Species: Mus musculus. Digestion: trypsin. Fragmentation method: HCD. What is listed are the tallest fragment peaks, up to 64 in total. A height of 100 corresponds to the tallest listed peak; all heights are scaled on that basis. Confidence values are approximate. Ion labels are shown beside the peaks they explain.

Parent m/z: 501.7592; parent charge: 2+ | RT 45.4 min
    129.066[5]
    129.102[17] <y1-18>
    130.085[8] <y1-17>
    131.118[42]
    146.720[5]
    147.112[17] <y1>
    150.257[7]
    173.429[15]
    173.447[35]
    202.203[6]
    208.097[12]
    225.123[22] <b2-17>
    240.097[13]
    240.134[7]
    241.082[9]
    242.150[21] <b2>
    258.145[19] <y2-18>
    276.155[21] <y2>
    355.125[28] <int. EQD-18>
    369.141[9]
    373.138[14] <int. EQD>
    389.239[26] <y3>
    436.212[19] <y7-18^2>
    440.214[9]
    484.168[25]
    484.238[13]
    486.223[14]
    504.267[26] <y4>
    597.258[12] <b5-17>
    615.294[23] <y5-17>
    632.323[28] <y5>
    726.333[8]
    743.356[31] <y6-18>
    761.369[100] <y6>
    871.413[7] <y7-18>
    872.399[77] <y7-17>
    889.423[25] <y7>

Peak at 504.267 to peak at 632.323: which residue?
The spacing comes out at 128.056. That corresponds to glutamine (Q), residue mass 128.059.

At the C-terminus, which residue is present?
Lysine, i.e. K.

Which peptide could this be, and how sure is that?
LQEQDLEK, probability 99%